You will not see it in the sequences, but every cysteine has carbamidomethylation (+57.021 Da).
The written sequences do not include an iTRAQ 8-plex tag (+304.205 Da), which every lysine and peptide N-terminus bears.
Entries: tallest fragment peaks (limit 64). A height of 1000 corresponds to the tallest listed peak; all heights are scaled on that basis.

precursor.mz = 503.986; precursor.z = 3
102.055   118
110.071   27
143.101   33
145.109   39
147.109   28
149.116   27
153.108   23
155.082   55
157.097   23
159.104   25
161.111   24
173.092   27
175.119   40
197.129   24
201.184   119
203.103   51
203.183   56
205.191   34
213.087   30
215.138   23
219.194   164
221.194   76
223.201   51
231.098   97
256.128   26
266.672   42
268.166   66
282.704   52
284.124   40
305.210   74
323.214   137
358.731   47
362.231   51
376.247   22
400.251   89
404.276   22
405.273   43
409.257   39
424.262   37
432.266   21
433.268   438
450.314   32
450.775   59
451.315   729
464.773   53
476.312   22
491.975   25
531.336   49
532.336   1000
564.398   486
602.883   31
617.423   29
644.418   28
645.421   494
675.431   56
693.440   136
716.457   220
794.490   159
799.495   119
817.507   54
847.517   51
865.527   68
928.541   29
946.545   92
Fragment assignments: 451.32 is y1; 564.40 is y2; 282.70 is y2^2; 693.44 is y3; 794.49 is y4; 865.53 is y5; 362.23 is b1; 433.27 is b2; 532.34 is b3; 645.42 is b4; 716.46 is b5; 817.51 is b6; 946.55 is b7; 675.43 is y3-H2O; 847.52 is y5-H2O; 424.26 is y5-H2O^2; 799.50 is b6-H2O; 928.54 is b7-H2O; 405.27 is a2; 617.42 is a4; 155.08 is int(AT-H2O); 173.09 is int(AT); 203.10 is int(TE-CO); 213.09 is int(TE-H2O); 231.10 is int(TE); 102.06 is imm(E); 305.21 is intact tag
Top candidate: GAVLATELK - secure
PTMs: only the fixed ones; Monoisotopic mass: 1508.9388 Da; Matched intensity: 74%; Bond coverage: 8 of 8; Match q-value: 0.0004; Taxon: Phaeodactylum tricornutum; Measured neutral mass: 1508.936 Da

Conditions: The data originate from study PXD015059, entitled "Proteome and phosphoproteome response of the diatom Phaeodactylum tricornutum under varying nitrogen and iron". Sampled organism(s): Phaeodactylum tricornutum. Sample details: material: cells. Proteins were proteolysed with trypsin. Acquisition was done on LTQ Orbitrap Velos.